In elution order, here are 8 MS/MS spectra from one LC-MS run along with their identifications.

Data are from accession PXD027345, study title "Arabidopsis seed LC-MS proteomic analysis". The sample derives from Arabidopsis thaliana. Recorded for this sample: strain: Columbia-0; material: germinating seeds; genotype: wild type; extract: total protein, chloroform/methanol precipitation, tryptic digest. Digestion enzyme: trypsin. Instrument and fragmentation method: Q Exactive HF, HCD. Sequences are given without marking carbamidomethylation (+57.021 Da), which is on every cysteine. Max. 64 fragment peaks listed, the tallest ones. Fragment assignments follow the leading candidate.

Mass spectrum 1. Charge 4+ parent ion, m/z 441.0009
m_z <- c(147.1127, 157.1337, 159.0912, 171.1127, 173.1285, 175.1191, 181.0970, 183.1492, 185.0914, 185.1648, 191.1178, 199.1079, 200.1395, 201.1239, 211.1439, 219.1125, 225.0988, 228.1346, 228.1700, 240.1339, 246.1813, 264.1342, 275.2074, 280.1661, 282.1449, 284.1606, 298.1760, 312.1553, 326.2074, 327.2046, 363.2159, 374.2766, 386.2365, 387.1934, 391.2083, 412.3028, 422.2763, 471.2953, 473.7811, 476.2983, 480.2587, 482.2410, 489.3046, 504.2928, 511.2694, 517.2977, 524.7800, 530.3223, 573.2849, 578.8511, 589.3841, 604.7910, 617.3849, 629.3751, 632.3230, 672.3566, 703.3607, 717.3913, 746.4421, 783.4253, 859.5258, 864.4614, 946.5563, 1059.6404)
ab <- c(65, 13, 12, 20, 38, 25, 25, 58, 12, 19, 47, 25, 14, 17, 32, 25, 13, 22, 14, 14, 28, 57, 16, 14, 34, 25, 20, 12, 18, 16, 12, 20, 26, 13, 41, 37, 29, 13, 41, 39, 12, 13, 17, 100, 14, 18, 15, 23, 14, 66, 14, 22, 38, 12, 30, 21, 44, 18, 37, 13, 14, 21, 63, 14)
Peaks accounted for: 147.1127 = y1 +K, 275.2074 = y2 +K, 374.2766 = y3 +V, 489.3046 = y4 +D, 746.4421 = y6 +EK, 859.5258 = y7 +I, 946.5563 = y8 +S, 473.7811 = y8 2+, 1059.6404 = y9 +L, 530.3223 = y9 2+, 578.8511 = y10 2+ +P, 386.2365 = y10 3+, 219.1125 = b2 +FA, 471.2953 = y4-H2O, 191.1178 = a2, 280.1661 = internal SPL-H2O, 298.1760 = internal SPL
Peptide call: FAPTTSPLSIEKDVKK, almost certain, 99%
Probable second peptide in the scan: RYAILADDGVVK/3 at m/z 440.58, with 246.1813 = y2, 391.2083 = b3, 504.2928 = b4, 517.2977 = y5, 632.3230 = y6, 703.3607 = y7

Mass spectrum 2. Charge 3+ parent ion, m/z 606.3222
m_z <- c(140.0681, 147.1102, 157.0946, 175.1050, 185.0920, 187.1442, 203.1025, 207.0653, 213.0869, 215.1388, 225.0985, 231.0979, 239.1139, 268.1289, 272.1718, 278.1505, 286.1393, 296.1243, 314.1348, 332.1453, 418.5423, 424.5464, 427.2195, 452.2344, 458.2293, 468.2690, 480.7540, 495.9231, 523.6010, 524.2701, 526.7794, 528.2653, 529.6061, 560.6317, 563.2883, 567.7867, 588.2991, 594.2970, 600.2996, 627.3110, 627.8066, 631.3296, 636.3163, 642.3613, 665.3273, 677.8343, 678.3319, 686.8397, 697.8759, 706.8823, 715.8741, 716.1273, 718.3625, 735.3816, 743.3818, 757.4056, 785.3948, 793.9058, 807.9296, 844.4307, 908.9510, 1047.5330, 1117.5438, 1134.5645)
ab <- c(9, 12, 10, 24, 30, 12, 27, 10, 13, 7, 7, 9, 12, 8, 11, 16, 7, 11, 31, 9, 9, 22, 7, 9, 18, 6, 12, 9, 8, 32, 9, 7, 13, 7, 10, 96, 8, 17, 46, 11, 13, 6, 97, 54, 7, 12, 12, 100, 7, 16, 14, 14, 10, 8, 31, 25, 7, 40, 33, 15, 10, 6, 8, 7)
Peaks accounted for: 147.1102 = y1 +K, 278.1505 = y2 +M, 642.3613 = y12 2+, 706.8823 = y13 2+ +E, 757.4056 = y14 2+ +T, 807.9296 = y15 2+ +T, 203.1025 = b2 +TT, 697.8759 = y13-H2O 2+, 185.0920 = b2-H2O, 286.1393 = b3-H2O, 175.1050 = a2, 314.1348 = internal TTE-H2O, 332.1453 = internal TTE
Peptide call: TTTTEPERPGLIGSVMK, highly likely, 90%

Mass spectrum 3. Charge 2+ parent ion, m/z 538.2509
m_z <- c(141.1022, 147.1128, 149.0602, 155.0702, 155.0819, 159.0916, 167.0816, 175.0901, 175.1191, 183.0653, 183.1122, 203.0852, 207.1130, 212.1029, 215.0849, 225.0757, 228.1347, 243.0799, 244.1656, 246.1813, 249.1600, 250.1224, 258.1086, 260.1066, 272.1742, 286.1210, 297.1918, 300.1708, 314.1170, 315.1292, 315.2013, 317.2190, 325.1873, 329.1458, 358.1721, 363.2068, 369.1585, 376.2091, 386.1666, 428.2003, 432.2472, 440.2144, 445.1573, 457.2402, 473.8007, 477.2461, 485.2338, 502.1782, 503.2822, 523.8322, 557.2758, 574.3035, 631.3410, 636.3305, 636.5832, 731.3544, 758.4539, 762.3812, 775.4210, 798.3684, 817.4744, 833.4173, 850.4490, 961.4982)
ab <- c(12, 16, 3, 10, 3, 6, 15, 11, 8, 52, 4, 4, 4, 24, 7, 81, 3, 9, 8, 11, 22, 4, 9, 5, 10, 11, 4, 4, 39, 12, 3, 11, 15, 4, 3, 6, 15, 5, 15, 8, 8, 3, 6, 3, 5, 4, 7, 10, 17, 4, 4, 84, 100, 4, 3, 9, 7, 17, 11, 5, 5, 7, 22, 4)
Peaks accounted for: 147.1128 = y1 +K, 246.1813 = y2 +V, 317.2190 = y3 +A, 432.2472 = y4 +D, 503.2822 = y5 +A, 631.3410 = y7 +GA, 762.3812 = y8 +M, 833.4173 = y9 +A, 243.0799 = b2 +[Gln->pyro-Glu]-QM, 314.1170 = b3 +A, 445.1573 = b4 +M, 502.1782 = b5 +G, 215.0849 = a2, 286.1210 = a3, 258.1086 = internal AAD, 260.1066 = internal AMG, 315.1292 = internal GAAD, 329.1458 = internal AADA
Peptide call: [Gln->pyro-Glu]-QMAMGAADAVK, almost certain, 99%

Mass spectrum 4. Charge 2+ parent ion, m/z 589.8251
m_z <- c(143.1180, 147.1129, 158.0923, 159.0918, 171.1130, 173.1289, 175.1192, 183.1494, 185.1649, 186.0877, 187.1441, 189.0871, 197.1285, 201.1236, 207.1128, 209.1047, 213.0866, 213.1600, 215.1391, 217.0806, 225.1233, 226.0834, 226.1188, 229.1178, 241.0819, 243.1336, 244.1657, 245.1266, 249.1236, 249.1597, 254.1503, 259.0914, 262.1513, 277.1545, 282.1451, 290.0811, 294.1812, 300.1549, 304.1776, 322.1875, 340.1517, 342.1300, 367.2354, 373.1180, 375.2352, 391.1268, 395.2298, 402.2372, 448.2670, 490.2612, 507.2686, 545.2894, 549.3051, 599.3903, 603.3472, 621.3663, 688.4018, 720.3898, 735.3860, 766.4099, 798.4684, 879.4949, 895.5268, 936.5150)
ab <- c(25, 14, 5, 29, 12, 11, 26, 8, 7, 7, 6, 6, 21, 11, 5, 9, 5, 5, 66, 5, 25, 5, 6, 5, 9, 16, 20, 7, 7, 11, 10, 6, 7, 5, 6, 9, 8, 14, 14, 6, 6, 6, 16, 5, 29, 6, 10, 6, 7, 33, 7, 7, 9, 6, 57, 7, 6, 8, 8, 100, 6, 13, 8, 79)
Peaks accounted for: 175.1192 = y1 +R, 262.1513 = y2 +S, 375.2352 = y3 +I, 490.2612 = y4 +D, 603.3472 = y5 +L, 766.4099 = y6 +Y, 879.4949 = y7 +L, 936.5150 = y8 +G, 243.1336 = b2 +EL, 300.1549 = b3 +G, 158.0923 = y1-NH3, 245.1266 = y2-NH3, 225.1233 = b2-H2O, 282.1451 = b3-H2O, 395.2298 = b4-H2O, 215.1391 = a2, 143.1180 = internal LG-CO, 171.1130 = internal LG, 173.1289 = internal IS-CO, 201.1236 = internal IS, 229.1178 = internal LD, 249.1597 = internal LY-CO, 277.1545 = internal LY
Peptide call: ELGLYLDISR, almost certain, 99%

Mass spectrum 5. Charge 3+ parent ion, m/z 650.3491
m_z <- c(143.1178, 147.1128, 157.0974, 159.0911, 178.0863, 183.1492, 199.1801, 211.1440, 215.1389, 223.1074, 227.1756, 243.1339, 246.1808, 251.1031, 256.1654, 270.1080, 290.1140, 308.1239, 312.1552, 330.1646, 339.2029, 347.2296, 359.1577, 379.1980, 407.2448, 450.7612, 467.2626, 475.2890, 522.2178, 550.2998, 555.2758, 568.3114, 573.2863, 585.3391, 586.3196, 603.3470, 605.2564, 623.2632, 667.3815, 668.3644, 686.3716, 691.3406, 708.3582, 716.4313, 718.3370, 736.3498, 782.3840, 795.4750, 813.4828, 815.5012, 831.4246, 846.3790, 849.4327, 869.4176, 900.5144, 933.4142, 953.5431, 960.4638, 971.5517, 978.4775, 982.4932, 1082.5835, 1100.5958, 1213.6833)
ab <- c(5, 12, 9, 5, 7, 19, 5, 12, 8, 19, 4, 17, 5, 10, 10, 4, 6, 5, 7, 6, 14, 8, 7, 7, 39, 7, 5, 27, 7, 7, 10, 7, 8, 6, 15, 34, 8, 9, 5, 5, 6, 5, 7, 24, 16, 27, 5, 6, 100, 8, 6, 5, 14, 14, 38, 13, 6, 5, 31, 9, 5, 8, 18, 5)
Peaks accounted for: 147.1128 = y1 +K, 246.1808 = y2 +V, 347.2296 = y3 +T, 475.2890 = y5 +GA, 603.3470 = y6 +Q, 716.4313 = y7 +L, 813.4828 = y8 +P, 407.2448 = y8 2+, 900.5144 = y9 +S, 450.7612 = y9 2+, 971.5517 = y10 +A, 1100.5958 = y11 +E, 1213.6833 = y12 +L, 251.1031 = b2 +YS, 308.1239 = b3 +G, 522.2178 = b5 +VD, 623.2632 = b6 +T, 736.3498 = b7 +L, 849.4327 = b8 +L, 978.4775 = b9 +E, 585.3391 = y6-H2O, 586.3196 = y6-NH3, 795.4750 = y8-H2O, 953.5431 = y10-H2O, 1082.5835 = y11-H2O, 290.1140 = b3-H2O, 605.2564 = b6-H2O, 718.3370 = b7-H2O, 831.4246 = b8-H2O, 960.4638 = b9-H2O, 223.1074 = a2, 708.3582 = a7, 157.0974 = internal GV, 183.1492 = internal PL-CO, 199.1801 = internal LL-CO, 211.1440 = internal PL, 215.1389 = internal TL, 227.1756 = internal LL, 243.1339 = internal LE, 312.1552 = internal DTL-H2O, 330.1646 = internal DTL, 339.2029 = internal PLQ, 359.1577 = internal SGVD, 467.2626 = internal PLQGA, 568.3114 = internal PLQGAT
Peptide call: YSGVDTLLEASPLQGATVK, almost certain, 99%

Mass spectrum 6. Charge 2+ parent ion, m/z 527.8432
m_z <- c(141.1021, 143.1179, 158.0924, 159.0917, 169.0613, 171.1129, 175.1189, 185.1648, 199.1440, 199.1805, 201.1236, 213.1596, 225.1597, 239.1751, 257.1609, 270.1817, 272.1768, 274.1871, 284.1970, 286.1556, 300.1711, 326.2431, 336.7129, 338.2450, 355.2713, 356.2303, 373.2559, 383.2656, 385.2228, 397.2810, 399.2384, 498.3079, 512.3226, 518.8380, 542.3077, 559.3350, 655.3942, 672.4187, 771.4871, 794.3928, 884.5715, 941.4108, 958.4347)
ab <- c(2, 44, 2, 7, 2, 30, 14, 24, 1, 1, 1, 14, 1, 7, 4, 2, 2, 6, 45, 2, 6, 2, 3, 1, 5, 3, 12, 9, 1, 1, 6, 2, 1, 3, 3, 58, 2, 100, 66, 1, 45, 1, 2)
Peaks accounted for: 175.1189 = y1 +R, 274.1871 = y2 +V, 373.2559 = y3 +V, 559.3350 = y4 +W, 672.4187 = y5 +I, 336.7129 = y5 2+, 771.4871 = y6 +V, 884.5715 = y7 +L, 171.1129 = b2 +GI, 284.1970 = b3 +L, 383.2656 = b4 +V, 158.0924 = y1-NH3, 257.1609 = y2-NH3, 356.2303 = y3-NH3, 542.3077 = y4-NH3, 655.3942 = y5-NH3, 143.1179 = a2, 355.2713 = a4, 518.8380 = prec-H2O 2+, 185.1648 = internal LV-CO, 199.1440 = internal VV, 213.1596 = internal LV, 272.1768 = internal IW-CO, 286.1556 = internal WV, 300.1711 = internal IW, 326.2431 = internal ILV, 385.2228 = internal WVV, 399.2384 = internal VIW, 498.3079 = internal VIWV, 512.3226 = internal LVIW, 159.0917 = immonium W
Peptide call: GILVIWVVR, almost certain, 99%

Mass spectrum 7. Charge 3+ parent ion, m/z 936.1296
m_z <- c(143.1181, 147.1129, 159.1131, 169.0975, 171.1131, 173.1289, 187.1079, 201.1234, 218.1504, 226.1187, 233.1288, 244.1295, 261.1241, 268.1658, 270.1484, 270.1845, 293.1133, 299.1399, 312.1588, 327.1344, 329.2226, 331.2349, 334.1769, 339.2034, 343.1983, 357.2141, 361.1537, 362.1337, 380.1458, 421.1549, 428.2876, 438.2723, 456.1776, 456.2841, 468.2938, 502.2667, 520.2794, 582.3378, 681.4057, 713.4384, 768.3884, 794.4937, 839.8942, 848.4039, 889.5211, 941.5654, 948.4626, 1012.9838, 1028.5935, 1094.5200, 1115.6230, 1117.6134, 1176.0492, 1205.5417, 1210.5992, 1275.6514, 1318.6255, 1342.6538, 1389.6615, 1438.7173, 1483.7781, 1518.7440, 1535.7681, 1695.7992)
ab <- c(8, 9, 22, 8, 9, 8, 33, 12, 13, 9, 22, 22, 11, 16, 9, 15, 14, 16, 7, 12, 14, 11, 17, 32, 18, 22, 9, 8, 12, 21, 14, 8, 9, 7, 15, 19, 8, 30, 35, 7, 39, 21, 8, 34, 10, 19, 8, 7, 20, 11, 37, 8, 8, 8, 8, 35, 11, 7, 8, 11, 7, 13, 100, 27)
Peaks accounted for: 147.1129 = y1 +K, 218.1504 = y2 +A, 331.2349 = y3 +L, 468.2938 = y4 +H, 582.3378 = y5 +N, 681.4057 = y6 +V, 794.4937 = y7 +I, 941.5654 = y8 +F, 1028.5935 = y9 +S, 1115.6230 = y10 +S, 1275.6514 = y11 +C, 1438.7173 = y12 +Y, 1535.7681 = y13 +P, 768.3884 = y13 2+, 1695.7992 = y14 +C, 848.4039 = y14 2+, 948.4626 = y16 2+ +SL, 1012.9838 = y17 2+ +E, 1094.5200 = y18 2+ +Y, 1176.0492 = y19 2+ +Y, 187.1079 = b2 +VS, 343.1983 = b4 +VG, 456.2841 = b5 +L, 201.1234 = y2-NH3, 1518.7440 = y13-NH3, 839.8942 = y14-NH3 2+, 169.0975 = b2-H2O, 268.1658 = b3-H2O, 438.2723 = b5-H2O, 159.1131 = a2, 428.2876 = a5, 143.1181 = internal GL-CO, 171.1131 = internal GL, 226.1187 = internal SVG-H2O, 233.1288 = internal PY-CO, 244.1295 = internal SVG, 261.1241 = internal PY, 293.1133 = internal YE, 299.1399 = internal YY-CO, 327.1344 = internal YY, 334.1769 = internal GLY, 357.2141 = internal SVGL, 361.1537 = internal SLC, 362.1337 = internal YES-H2O, 380.1458 = internal YES, 421.1549 = internal CPY, 456.1776 = internal YYE
Peptide call: VSVGLYYESLCPYCSSFIVNHLAK, almost certain, 99%

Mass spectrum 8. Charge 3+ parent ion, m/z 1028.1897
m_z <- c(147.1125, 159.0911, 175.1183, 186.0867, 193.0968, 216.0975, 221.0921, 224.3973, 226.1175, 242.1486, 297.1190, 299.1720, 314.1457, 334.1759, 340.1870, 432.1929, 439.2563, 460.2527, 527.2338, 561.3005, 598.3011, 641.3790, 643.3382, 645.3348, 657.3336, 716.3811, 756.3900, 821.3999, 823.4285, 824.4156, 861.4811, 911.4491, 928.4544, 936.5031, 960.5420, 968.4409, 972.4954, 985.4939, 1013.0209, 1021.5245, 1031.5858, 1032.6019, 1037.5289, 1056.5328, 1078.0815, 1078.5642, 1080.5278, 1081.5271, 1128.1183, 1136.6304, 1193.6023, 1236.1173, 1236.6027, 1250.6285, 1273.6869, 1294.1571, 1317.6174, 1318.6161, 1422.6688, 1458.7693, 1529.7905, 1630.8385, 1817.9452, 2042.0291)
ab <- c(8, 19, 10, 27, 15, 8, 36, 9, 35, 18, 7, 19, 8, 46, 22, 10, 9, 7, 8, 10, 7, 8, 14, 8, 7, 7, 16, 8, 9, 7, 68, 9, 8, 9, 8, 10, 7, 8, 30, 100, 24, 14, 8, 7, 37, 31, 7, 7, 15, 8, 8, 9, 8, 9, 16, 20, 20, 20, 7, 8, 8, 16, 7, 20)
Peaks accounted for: 147.1125 = y1 +K, 460.2527 = y5, 561.3005 = y6 +T, 823.4285 = y8 +YV, 936.5031 = y9 +L, 1136.6304 = y11 +TV, 1273.6869 = y12 +H, 1458.7693 = y14 +NA, 1529.7905 = y15 +A, 1630.8385 = y16 +T, 2042.0291 = y19 +PQW, 1021.5245 = y19 2+, 221.0921 = b2 +GY, 334.1759 = b3 +L, 643.3382 = y7-NH3, 756.3900 = y15-H2O 2+, 1013.0209 = y19-NH3 2+, 193.0968 = a2, 186.0867 = internal AN, 216.0975 = internal TGG, 226.1175 = internal PQ, 314.1457 = internal GGQA, 159.0911 = immonium W
Peptide call: GYLYSGGMVLPQWTANAHTVLYVTGGQAK, almost certain, 99%